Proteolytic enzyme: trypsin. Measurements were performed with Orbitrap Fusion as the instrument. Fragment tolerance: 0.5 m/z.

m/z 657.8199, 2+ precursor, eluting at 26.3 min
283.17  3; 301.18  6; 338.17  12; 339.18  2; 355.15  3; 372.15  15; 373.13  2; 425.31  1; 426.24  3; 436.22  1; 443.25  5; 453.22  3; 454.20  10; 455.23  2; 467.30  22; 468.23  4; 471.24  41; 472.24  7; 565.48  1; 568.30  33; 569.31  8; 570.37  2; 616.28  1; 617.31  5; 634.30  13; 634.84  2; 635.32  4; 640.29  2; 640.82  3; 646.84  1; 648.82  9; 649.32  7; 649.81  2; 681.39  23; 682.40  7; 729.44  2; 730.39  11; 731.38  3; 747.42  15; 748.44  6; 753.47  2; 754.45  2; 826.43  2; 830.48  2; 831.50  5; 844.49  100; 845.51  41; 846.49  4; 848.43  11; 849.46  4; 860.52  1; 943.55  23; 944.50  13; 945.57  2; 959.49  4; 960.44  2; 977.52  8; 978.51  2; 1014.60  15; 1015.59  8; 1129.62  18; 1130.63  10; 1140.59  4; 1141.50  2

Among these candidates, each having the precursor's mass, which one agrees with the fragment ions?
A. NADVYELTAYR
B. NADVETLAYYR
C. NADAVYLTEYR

C, that is, NADAVYLTEYR. Series b and y, matched ions: 7 for A, 7 for B and 17 for C.

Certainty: 99%
Peak annotations: b3-H2O at 283.17; b3 at 301.18; y2 at 338.17; b4-NH3 at 355.15; b4 at 372.15; b4 M+1 at 373.13; a5 at 443.25; b5-H2O at 453.22; b5-NH3 at 454.20; b5-NH3 M+1 at 455.23; y3 at 467.30; y3 M+1 at 468.23; b5 at 471.24; b5 M+1 at 472.24; y4 at 568.30; y4 M+1 at 569.31; b6-H2O at 616.28; b6-NH3 at 617.31; b6 at 634.30; parent-H2O++ at 648.82; y5 at 681.39; y5 M+1 at 682.40; b7-H2O at 729.44; b7-NH3 at 730.39; b7-NH3 M+1 at 731.38; b7 at 747.42; b7 M+1 at 748.44; y6-H2O at 826.43; b8-H2O at 830.48; b8-NH3 at 831.50; y6 at 844.49; y6 M+1 at 845.51; b8 at 848.43; b8 M+1 at 849.46; y7 at 943.55; y7 M+1 at 944.50; b9-H2O at 959.49; b9 at 977.52; b9 M+1 at 978.51; y8 at 1014.60; y8 M+1 at 1015.59; y9 at 1129.62; y9 M+1 at 1130.63; b10 at 1140.59; b10 M+1 at 1141.50